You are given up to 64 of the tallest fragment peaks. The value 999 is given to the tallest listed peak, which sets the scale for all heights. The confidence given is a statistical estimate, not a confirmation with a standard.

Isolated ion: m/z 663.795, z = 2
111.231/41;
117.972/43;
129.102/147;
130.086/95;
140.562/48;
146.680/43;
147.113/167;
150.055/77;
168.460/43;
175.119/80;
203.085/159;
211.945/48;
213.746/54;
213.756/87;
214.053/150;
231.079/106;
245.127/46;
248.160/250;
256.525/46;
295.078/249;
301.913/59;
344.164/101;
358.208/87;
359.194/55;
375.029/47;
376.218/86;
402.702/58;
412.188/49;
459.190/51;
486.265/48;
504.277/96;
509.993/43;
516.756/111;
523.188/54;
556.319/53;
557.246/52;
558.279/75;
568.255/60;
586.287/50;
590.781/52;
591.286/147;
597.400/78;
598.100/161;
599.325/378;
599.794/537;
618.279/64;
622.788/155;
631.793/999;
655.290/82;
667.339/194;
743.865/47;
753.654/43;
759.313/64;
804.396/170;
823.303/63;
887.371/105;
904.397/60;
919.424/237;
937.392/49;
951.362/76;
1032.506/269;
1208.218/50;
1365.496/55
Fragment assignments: y1 +K (147.113), y2 +T (248.160), y3 +Q (376.218), y4 +Q (504.277), y5 +Y (667.339), y6 +H (804.396), y6²⁺ (402.702), y7 +D (919.424), y8 +L (1032.506), y8²⁺ (516.756), b2 +M(ox)M(ox) (295.078), b4 +LD (523.188), b6 +HY (823.303), b7 +Q (951.362), y1-H2O (129.102), y1-NH3 (130.086), y3-H2O (358.208), y3-NH3 (359.194), y4-H2O (486.265), b2-CH4SO (231.079), b3-CH4SO (344.164), b4-CH4SO (459.190), b6-CH4SO (759.313), b7-CH4SO (887.371), p-CH4SO²⁺ (631.793), internal-HYQQ (557.246)
Assignment: M(ox)M(ox)LDHYQQTK
ID confidence: 99%
Mods: oxidation on M1 and oxidation on M2 | Molecular formula: C55H87N15O19S2 | Monoisotopic mass: 1325.5744 Da | Explained intensity: 54% | Precursor neutral mass: 1325.575 Da

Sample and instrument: Proteolytic enzyme: trypsin. Acquisition instrument: Q Exactive HF.